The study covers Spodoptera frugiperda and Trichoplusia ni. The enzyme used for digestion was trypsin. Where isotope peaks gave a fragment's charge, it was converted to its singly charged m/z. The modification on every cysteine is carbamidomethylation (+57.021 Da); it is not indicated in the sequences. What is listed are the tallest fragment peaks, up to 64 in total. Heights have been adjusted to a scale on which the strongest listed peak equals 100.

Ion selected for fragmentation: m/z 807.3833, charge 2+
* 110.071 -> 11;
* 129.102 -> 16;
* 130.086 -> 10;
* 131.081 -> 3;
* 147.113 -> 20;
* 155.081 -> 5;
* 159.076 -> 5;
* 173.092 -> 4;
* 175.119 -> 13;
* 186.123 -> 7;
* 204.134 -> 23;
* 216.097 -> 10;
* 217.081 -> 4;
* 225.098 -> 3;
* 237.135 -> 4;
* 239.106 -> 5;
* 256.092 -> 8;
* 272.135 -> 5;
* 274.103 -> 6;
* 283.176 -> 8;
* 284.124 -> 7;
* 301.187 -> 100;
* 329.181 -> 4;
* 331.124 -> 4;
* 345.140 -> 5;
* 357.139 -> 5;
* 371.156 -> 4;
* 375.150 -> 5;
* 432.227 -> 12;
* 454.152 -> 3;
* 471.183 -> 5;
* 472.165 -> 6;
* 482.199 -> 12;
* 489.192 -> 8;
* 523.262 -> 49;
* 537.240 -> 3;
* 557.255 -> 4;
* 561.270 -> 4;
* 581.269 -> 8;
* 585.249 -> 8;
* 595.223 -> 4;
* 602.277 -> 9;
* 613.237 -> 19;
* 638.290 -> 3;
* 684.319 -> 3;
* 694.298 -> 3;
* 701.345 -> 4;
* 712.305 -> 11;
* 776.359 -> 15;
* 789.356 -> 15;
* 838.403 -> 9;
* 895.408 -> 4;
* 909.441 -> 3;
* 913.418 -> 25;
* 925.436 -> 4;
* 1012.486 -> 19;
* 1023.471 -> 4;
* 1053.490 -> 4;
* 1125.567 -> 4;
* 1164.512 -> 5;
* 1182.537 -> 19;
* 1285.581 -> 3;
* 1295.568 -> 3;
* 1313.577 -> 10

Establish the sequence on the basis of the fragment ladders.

With a charge of 2+, the precursor at m/z 807.3833 amounts to 1612.752 Da as a neutral molecule.

Series: y; read from: C-terminus; start: water plus a proton (19.018):
y1 147.113: +128.095 = K
y2 204.134: +57.021 = G
y3 301.187: +97.053 = P
y4 432.227: +131.040 = M
y5 561.270: +129.043 = E
y7 776.359: +215.089 = a gap that may be N + T, or Q + S (this step gives no order)
y8 913.418: +137.059 = H
y9 1012.486: +99.068 = V
y10 1125.567: +113.081 = L/I
Difference between MH+ and the last y ion: 488.19 = a stretch that the mass alone does not identify

Series: b; read from: N-terminus; start: a proton (1.007):
b2 159.076: +158.069 = a gap that may be A + S, or G + T (this step gives no order)
b3 274.103: +115.027 = D
b4 375.150: +101.047 = T
b5 489.192: +114.042 = N
b6 602.277: +113.085 = L/I
b7 701.345: +99.068 = V
b8 838.403: +137.058 = H
b9 925.436: +87.033 = S
b10 1053.490: +128.054 = Q
b11 1182.537: +129.047 = E
b12 1313.577: +131.040 = M
Taking water and the last b ion from MH+ leaves 282.17 = a stretch that the mass alone does not identify

Result: <gap 158.069>DTNLVHSQEMPGK, incomplete where a mass is shown. Leu and Ile weigh the same, so both are written L.

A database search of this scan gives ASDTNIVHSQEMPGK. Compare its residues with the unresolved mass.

Gap 158.069 -> AS (158.069)
Total: 1612.752 Da calculated, 1612.752 Da from the precursor.

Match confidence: 99%
What each peak is:
110.071 → H immonium
129.102 → y1-H2O
130.086 → y1-NH3
131.081 → a2
147.113 → y1
155.081 → internal-PG
159.076 → b2
186.123 → y2-H2O
204.134 → y2
216.097 → internal-TN
217.081 → internal-DT
225.098 → internal-HS
237.135 → internal-VH
256.092 → b3-H2O
274.103 → b3
283.176 → y3-H2O
301.187 → y3
329.181 → internal-TNI
331.124 → internal-DTN
345.140 → internal-SQE
357.139 → b4-H2O
375.150 → b4
432.227 → y4
471.183 → b5-H2O
472.165 → b5-NH3
482.199 → internal-HSQE
489.192 → b5
561.270 → y5
585.249 → b6-NH3
602.277 → b6
684.319 → b7-NH3
701.345 → b7
776.359 → y7
838.403 → b8
895.408 → y8-H2O
913.418 → y8
925.436 → b9
1012.486 → y9
1053.490 → b10
1125.567 → y10
1182.537 → b11
1285.581 → a12
1295.568 → b12-H2O
1313.577 → b12